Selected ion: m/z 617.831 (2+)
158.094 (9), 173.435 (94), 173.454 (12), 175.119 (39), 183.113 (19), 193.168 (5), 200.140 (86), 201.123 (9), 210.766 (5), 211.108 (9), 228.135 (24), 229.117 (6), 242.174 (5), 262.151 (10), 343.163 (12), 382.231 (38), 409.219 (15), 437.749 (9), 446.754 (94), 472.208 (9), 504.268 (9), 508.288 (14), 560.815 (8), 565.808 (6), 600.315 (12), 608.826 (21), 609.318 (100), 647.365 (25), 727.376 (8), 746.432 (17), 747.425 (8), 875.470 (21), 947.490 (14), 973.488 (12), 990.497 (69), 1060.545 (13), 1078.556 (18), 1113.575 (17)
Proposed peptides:
* NLDEVRVFSR (prob. 0.99)
Modifications: none; Molecular formula: C53H87N17O17; Theoretical neutral mass: 1233.6466 Da; Matched intensity: 75%; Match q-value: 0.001; Source protein: Ornithine cyclodeaminase (CD630_05440, Q188Y6); Position in protein: 151-160; Organism: Clostridioides difficile
Marked peaks:
158.094,y1-17
175.119,y1
200.140,a2
201.123,internal LD-28
211.108,b2-17
228.135,b2
229.117,internal LD
262.151,y2
343.163,b3
382.231,y6^2+
409.219,y3
437.749,y7-18^2+
446.754,y7^2+
472.208,b4
504.268,y8^2+
508.288,y4
560.815,y9^2+
608.826,precursor-18^2+
609.318,precursor-17^2+
647.365,y5-17
727.376,b6
746.432,y6-17
875.470,y7-17
990.497,y8-17
1060.545,b9

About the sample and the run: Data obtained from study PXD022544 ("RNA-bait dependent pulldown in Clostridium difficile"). Sample organism: Clostridioides difficile 630. The sample: strain: 630; material: cell lysate; extract: RNA-bait pull-down eluate (streptavidin beads). Proteins were cut into peptides with trypsin. Acquisition details: instrument Orbitrap Fusion, fragmentation HCD.